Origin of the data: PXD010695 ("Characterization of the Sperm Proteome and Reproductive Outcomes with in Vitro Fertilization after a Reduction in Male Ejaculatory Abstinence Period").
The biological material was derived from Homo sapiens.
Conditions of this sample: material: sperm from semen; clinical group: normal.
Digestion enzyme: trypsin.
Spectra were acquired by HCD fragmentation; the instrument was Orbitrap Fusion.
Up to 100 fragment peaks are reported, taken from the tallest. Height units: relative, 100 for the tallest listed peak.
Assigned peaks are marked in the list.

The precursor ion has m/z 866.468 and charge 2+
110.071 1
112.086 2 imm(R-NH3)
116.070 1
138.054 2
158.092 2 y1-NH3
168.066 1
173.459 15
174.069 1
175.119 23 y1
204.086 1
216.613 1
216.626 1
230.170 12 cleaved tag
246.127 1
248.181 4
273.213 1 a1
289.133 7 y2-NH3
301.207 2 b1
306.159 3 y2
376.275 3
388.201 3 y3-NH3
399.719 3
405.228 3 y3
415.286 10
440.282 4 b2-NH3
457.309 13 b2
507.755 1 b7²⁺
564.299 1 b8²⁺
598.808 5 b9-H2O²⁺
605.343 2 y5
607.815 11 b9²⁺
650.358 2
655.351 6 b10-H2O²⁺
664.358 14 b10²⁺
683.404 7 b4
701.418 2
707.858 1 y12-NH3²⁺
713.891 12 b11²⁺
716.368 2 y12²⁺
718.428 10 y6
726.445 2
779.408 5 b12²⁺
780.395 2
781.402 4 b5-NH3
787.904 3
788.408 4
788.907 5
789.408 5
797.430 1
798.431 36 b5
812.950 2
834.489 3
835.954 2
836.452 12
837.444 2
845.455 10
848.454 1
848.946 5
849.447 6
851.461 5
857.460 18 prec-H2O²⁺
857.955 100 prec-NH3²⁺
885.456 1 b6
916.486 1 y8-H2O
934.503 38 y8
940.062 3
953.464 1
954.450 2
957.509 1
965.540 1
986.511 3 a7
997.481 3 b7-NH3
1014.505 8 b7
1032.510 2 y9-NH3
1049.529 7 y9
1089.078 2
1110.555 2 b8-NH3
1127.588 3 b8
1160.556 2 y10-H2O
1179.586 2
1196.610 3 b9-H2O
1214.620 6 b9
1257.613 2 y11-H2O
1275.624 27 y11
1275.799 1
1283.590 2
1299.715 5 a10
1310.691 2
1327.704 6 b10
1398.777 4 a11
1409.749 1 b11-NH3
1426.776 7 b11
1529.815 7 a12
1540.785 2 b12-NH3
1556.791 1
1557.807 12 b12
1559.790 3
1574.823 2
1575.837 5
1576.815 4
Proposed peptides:
#1 (tmt)-ARPEDSELSIVMR | 0.99
Chemical formula: C70[13C]4H127N20[15N]O24S; Theoretical neutral mass: 1730.9188 Da; Intensity explained: 75%; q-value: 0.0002; Protein match: Dynein axonemal heavy chain 8 (DNAH8, Q96JB1); Residues: 2037-2049; Taxon: Homo sapiens; Neutral mass: 1730.921 Da; Order not shown by the fragments: P3-E4